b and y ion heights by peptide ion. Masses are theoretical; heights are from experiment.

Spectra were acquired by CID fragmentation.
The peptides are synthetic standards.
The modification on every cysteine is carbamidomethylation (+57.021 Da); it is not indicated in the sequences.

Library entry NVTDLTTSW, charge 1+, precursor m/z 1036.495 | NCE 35
292.129 <6> y_2
315.166 <12> b_3
393.177 <21> y_3
430.193 <61> b_4
494.225 <71> y_4
543.277 <258> b_5
607.309 <61> y_5
644.325 <415> b_6
722.336 <49> y_6
745.373 <356> b_7
823.383 <165> y_7
832.405 <999> b_8
922.452 <14> y_8

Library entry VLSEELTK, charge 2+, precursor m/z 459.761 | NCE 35
147.113 <7> y_1
213.160 <229> b_2
248.160 <21> y_2
300.192 <20> b_3
310.169 <4> y_5^2
353.685 <114> y_6^2
361.245 <12> y_3
410.227 <14> y_7^2
429.234 <19> b_4
490.287 <24> y_4
558.277 <16> b_5
619.330 <37> y_5
671.361 <17> b_6
706.362 <999> y_6
772.409 <14> b_7
819.446 <47> y_7

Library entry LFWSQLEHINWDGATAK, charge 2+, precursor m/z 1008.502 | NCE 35
319.198 <41> y_3
390.235 <72> y_4
447.239 <987> b_3
447.256 <987> y_5
488.248 <88> y_9^2
521.261 <23> b_8^2
534.271 <97> b_4
562.283 <717> y_6
621.299 <7> y_11^2
662.330 <204> b_5
677.841 <43> y_12^2
748.362 <497> y_7
775.414 <103> b_6
785.378 <295> b_12^2
785.386 <295> y_14^2
849.407 <129> b_14^2
862.405 <937> y_8
878.426 <923> y_15^2
899.931 <117> b_15^2
904.456 <268> b_7
935.450 <176> b_16^2
951.960 <203> y_16^2
975.489 <496> y_9
1041.515 <483> b_8
1112.548 <766> y_10
1154.599 <796> b_9
1241.591 <603> y_11
1268.642 <453> b_10
1354.675 <336> y_12
1454.722 <602> b_11
1482.734 <149> y_13
1569.749 <999> b_12
1569.766 <999> y_14
1626.770 <81> b_13
1697.807 <92> b_14
1755.845 <54> y_15
1798.855 <52> b_15
1869.892 <26> b_16